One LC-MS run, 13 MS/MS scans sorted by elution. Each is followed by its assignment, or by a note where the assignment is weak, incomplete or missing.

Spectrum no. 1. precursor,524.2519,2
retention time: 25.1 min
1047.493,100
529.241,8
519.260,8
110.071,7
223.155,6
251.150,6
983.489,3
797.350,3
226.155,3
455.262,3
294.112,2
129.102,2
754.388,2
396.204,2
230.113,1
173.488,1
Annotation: 110.071 -> imm. H; 223.155 -> a2+; 230.113 -> y2-CH4SO+; 251.150 -> b2+; 294.112 -> y2+; 396.204 -> b3-H2O+; 455.262 -> y4-CH4SO+; 519.260 -> y4+; 529.241 -> b4+; 754.388 -> b6+; 797.350 -> y6+; 1047.493 -> precursor+
Leading candidate: HLYDPKM[Oxidation]Q 90%
Matched intensity: 94%
Stretches of unproven order: H1-L2, Y3-D4, P5-K6, M7-Q8

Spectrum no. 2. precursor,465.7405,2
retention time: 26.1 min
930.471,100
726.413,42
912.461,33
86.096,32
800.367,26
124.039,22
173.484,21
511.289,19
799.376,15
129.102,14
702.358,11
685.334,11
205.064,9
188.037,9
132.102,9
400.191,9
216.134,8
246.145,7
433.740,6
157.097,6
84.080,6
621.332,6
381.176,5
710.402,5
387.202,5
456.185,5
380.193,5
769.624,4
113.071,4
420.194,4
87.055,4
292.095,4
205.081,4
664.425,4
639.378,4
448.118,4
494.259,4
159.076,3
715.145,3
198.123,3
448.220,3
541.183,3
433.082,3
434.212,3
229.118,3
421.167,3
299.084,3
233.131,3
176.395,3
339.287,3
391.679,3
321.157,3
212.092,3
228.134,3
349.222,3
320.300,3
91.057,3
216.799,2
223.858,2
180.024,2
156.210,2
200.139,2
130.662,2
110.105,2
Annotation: 84.080 -> imm. K-NH3; 86.096 -> imm. L/I; 87.055 -> imm. N; 132.102 -> y1+; 205.064 -> b2+; 228.134 -> y2-H2O+; 229.118 -> y2-NH3+; 246.145 -> y2+; 292.095 -> b3+; 380.193 -> internal-PPAN; 391.679 -> b8-NH3++; 400.191 -> b8++; 420.194 -> b4+; 433.740 -> precursor-CH4SO++; 494.259 -> y5-NH3+; 511.289 -> y5+; 621.332 -> b7-CH4SO+; 639.378 -> y6+; 685.334 -> b7+; 726.413 -> y7+; 799.376 -> b8+; 930.471 -> precursor+
Leading candidate: GM[Oxidation]SKPPANI 99%
Matched intensity: 54%
Stretches of unproven order: G1-M2, P5-A7

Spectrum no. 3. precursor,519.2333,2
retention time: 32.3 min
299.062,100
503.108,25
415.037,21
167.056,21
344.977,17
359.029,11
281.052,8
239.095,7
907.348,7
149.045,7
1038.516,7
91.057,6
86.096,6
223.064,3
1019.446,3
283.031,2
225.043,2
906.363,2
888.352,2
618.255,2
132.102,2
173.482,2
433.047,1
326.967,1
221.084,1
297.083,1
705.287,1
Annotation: 86.096 -> imm. L/I; 132.102 -> y1+; 618.255 -> b5+; 705.287 -> b6+; 888.352 -> b8-H2O+; 906.363 -> b8+
Leading candidate: ENKMDSSNL 80%

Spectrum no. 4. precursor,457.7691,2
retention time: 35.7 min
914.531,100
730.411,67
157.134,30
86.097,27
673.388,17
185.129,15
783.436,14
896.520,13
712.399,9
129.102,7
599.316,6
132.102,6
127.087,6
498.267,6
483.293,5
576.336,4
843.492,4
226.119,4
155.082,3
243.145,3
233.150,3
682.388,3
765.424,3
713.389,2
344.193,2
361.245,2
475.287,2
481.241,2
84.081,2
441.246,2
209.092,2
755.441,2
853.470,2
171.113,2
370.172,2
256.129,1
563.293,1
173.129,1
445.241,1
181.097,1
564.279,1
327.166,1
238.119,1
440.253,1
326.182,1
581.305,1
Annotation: 84.081 -> imm. K-NH3; 86.097 -> imm. L/I; 127.087 -> internal-GP-CO; 132.102 -> y1+; 155.082 -> internal-GP; 157.134 -> a2+; 171.113 -> internal-LG; 185.129 -> b2+; 233.150 -> y2+; 238.119 -> internal-GPT-H2O; 243.145 -> internal-NK; 256.129 -> internal-GPT; 326.182 -> internal-TNK-H2O; 344.193 -> internal-TNK; 361.245 -> y3+; 370.172 -> internal-GPTN; 440.253 -> b5+; 441.246 -> internal-PTNK; 445.241 -> internal-TNKT; 475.287 -> y4+; 576.336 -> y5+; 673.388 -> y6+; 682.388 -> b7+; 712.399 -> y7-H2O+; 713.389 -> y7-NH3+; 730.411 -> y7+; 755.441 -> a8+; 765.424 -> b8-H2O+; 783.436 -> b8+; 843.492 -> y8+; 914.531 -> precursor+
Leading candidate: ALGPTNKTL 99%
Matched intensity: 86%
Stretches of unproven order: none

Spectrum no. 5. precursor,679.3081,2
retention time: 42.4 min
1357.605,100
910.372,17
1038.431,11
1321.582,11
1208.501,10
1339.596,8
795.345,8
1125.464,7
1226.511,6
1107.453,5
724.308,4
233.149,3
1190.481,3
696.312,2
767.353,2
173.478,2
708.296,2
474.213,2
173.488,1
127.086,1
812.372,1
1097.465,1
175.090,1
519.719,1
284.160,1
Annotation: 175.090 -> a2+; 233.149 -> y2+; 474.213 -> b4+; 519.719 -> b9++; 696.312 -> a6+; 724.308 -> b6+; 767.353 -> a7+; 795.345 -> b7+; 910.372 -> b8+; 1038.431 -> b9+; 1097.465 -> a10+; 1107.453 -> b10-H2O+; 1125.464 -> b10+; 1208.501 -> b11-H2O+; 1226.511 -> b11+; 1357.605 -> precursor+
Leading candidate: AMDRSYADQSTL 99%
Matched intensity: 86%
Stretches of unproven order: A1-R4, S5-Y6

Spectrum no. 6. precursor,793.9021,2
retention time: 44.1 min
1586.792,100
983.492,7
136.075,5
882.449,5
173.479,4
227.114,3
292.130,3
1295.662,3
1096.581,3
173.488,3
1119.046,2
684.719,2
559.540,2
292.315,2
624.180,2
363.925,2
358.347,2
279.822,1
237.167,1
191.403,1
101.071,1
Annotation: 101.071 -> imm. Q; 136.075 -> imm. Y; 227.114 -> y2+; 292.130 -> b2+; 882.449 -> y8+; 983.492 -> y9+; 1096.581 -> y10+; 1295.662 -> y12+; 1586.792 -> precursor+
Leading candidate: YQQALTSAQLQQHA 90%
Matched intensity: 84%
Stretches of unproven order: Y1-Q2, Q3-A4, S7-Q12, H13-A14

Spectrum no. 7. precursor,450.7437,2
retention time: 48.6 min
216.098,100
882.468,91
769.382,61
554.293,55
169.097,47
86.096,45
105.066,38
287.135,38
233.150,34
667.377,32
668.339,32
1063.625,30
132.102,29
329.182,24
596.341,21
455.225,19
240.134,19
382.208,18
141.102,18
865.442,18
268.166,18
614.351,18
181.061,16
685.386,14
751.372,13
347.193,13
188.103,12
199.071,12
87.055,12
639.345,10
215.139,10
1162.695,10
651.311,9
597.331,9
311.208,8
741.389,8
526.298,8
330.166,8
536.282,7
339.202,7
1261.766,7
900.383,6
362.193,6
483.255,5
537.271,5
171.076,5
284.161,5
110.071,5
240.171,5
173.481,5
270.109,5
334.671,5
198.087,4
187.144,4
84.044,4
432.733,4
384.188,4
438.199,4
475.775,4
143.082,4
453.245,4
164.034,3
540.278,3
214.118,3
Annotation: 84.044 -> imm. Q-NH3; 86.096 -> imm. L/I; 87.055 -> imm. N; 132.102 -> y1+; 141.102 -> internal-AP-CO; 169.097 -> internal-AP; 188.103 -> a2+; 198.087 -> b2-H2O+; 199.071 -> b2-NH3+; 214.118 -> internal-VN; 215.139 -> y2-H2O+; 216.098 -> b2+; 233.150 -> y2+; 240.134 -> internal-APA; 268.166 -> internal-PAV; 270.109 -> b3-NH3+; 287.135 -> b3+; 329.182 -> y3-H2O+; 330.166 -> y3-NH3+; 339.202 -> internal-APAV; 347.193 -> y3+; 382.208 -> internal-PAVN; 384.188 -> b4+; 438.199 -> b5-NH3+; 455.225 -> b5+; 483.255 -> internal-PAVNT; 526.298 -> a6+; 536.282 -> b6-H2O+; 537.271 -> b6-NH3+; 554.293 -> b6+; 596.341 -> y6-H2O+; 614.351 -> y6+; 651.311 -> b7-NH3+; 667.377 -> y7-H2O+; 668.339 -> b7+; 685.386 -> y7+; 741.389 -> a8+; 751.372 -> b8-H2O+; 769.382 -> b8+
Leading candidate: SQAPAVNTL 99%
Matched intensity: 72%
Stretches of unproven order: S1-Q2

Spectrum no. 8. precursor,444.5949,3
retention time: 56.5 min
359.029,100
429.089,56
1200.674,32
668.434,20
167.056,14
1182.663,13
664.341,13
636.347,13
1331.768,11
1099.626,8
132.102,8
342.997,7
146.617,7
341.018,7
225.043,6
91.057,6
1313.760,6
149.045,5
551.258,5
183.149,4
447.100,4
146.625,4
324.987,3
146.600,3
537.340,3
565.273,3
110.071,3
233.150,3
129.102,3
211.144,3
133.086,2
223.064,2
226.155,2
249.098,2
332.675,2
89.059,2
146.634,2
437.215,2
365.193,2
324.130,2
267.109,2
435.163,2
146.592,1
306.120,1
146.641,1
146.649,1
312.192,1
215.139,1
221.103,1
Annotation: 110.071 -> imm. H; 132.102 -> y1+; 215.139 -> y2-H2O+; 233.150 -> y2+; 306.120 -> internal-HEG-H2O; 312.192 -> internal-PLT; 324.130 -> internal-HEG; 332.675 -> b6++; 365.193 -> b3+; 437.215 -> internal-HEGL; 537.340 -> internal-PKPLT; 551.258 -> b5+; 636.347 -> a6+; 664.341 -> b6+; 668.434 -> y6+; 1099.626 -> b10+; 1182.663 -> b11-H2O+; 1200.674 -> b11+; 1331.768 -> precursor+
Leading candidate: VQHEGLPKPLTL 90%
Matched intensity: 35%
Stretches of unproven order: V1-H3, E4-G5, P7-L10

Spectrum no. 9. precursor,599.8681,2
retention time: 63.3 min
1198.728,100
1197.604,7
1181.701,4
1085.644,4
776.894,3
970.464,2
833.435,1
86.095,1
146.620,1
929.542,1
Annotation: -
Leading candidate: no reliable match

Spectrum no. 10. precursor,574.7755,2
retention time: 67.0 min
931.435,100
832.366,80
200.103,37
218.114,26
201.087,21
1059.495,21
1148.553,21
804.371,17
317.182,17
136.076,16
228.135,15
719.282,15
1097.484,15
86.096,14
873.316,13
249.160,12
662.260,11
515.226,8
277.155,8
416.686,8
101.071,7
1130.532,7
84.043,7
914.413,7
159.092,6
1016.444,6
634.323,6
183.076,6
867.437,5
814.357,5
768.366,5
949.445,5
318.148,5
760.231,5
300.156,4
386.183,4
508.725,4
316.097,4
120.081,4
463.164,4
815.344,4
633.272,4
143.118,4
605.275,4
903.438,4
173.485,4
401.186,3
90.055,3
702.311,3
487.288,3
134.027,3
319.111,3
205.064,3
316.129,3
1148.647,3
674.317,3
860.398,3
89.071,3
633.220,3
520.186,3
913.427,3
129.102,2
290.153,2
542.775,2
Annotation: 84.043 -> imm. E-H2O; 86.096 -> imm. L/I; 90.055 -> y1+; 101.071 -> imm. Q; 159.092 -> imm. W; 183.076 -> b2-NH3+; 200.103 -> b2+; 201.087 -> y2-NH3+; 205.064 -> internal-M[Oxidation]G; 218.114 -> y2+; 228.135 -> internal-VQ; 300.156 -> y3-NH3+; 316.129 -> internal-WE; 317.182 -> y3+; 318.148 -> internal-M[Oxidation]GI; 386.183 -> b3+; 463.164 -> internal-WEM[Oxidation]; 487.288 -> y5+; 515.226 -> b4+; 520.186 -> internal-WEM[Oxidation]G; 542.775 -> precursor-CH4SO++; 634.323 -> y6+; 662.260 -> b5+; 719.282 -> b6+; 768.366 -> b7-CH4SO+; 804.371 -> a7+; 814.357 -> b7-H2O+; 815.344 -> b7-NH3+; 832.366 -> b7+; 867.437 -> b8-CH4SO+; 903.438 -> a8+; 913.427 -> b8-H2O+; 914.413 -> b8-NH3+; 931.435 -> b8+; 949.445 -> y8+; 1059.495 -> b9+
Leading candidate: AQWEM[Oxidation]GIVQA 99%
Matched intensity: 74%
Stretches of unproven order: A1-Q2

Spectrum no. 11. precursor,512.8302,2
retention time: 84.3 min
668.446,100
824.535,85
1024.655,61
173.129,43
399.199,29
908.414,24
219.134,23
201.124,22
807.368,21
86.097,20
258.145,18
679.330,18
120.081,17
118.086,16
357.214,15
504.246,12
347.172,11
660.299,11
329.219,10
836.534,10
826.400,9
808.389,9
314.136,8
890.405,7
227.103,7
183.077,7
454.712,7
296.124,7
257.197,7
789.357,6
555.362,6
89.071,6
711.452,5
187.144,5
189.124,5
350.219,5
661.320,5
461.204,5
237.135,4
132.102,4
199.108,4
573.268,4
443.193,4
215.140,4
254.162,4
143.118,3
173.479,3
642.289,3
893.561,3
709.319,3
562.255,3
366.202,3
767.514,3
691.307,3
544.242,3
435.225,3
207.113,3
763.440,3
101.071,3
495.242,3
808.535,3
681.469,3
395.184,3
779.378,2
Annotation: 86.097 -> imm. L/I; 132.102 -> y1+; 173.129 -> a2+; 189.124 -> y2+; 201.124 -> b2+; 254.162 -> internal-PR; 258.145 -> b3+; 329.219 -> a4+; 357.214 -> b4+; 668.446 -> y6+; 767.514 -> y7+; 824.535 -> y8+; 836.534 -> b8+; 893.561 -> b9+; 1024.655 -> precursor+
Leading candidate: SLGVPRLIGI 99%
Matched intensity: 53%
Stretches of unproven order: S1-L2, P5-I8

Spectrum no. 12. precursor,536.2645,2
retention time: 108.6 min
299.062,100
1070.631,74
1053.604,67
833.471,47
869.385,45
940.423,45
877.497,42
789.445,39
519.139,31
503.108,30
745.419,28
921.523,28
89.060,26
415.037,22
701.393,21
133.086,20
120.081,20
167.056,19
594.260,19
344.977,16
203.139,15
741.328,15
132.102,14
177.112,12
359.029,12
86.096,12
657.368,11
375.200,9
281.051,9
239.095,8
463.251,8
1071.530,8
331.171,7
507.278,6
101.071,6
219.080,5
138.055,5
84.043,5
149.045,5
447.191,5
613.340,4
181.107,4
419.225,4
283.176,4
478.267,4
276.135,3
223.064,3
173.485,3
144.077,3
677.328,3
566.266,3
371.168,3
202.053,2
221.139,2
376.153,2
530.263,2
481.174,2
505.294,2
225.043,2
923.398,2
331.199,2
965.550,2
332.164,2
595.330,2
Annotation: 84.043 -> imm. Q-NH3; 86.096 -> imm. L/I; 101.071 -> imm. Q; 120.081 -> imm. F; 132.102 -> y1+; 203.139 -> y2+; 219.080 -> b2+; 331.199 -> y3+; 332.164 -> b3+; 376.153 -> internal-M[Oxidation]LD; 447.191 -> b4+; 478.267 -> y4+; 530.263 -> b5-CH4SO+; 566.266 -> a5+; 594.260 -> b5+; 677.328 -> b6-CH4SO+; 741.328 -> b6+; 869.385 -> b7+; 923.398 -> b8-NH3+; 940.423 -> b8+
Leading candidate: AM[Oxidation]LDFFQAL 99%
Matched intensity: 23%
Stretches of unproven order: A1-M2

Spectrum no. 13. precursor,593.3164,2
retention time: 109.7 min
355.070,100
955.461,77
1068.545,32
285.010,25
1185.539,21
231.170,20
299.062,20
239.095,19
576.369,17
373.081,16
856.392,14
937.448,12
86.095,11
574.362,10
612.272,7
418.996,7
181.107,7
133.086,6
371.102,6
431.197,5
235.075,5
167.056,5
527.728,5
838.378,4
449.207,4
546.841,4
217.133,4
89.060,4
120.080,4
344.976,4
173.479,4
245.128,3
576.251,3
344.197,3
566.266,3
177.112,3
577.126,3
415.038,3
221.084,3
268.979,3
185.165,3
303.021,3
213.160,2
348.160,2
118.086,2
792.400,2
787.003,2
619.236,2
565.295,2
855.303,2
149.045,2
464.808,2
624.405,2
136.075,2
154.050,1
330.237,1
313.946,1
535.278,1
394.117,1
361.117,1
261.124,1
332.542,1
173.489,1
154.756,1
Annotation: 86.095 -> imm. L/I; 118.086 -> y1+; 120.080 -> imm. F; 136.075 -> imm. Y; 213.160 -> y2-H2O+; 231.170 -> y2+; 235.075 -> b2+; 330.237 -> y3+; 344.197 -> internal-PFV; 348.160 -> b3+; 431.197 -> b4-H2O+; 449.207 -> b4+; 574.362 -> y5+; 612.272 -> b5+; 838.378 -> b7-H2O+; 856.392 -> b7+; 937.448 -> b8-H2O+; 955.461 -> b8+; 1068.545 -> b9+
Leading candidate: SM[Oxidation]LTYPFVLV 99%
Matched intensity: 40%
Stretches of unproven order: S1-M2, P6-F7

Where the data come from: The specimen is from Homo sapiens. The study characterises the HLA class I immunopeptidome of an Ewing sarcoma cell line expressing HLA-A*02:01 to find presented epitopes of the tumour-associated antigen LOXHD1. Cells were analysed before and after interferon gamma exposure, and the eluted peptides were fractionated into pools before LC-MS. Sample details: run type: fraction series; strain: SK-N-MC expressing HLA-A*02:01; material: cells; health: Ewing sarcoma; treatment: untreated; extract: HLA class I peptides (bb7.2 immunoprecipitation); fraction: 3. Protease: none. Mass spectrometer: Orbitrap Fusion.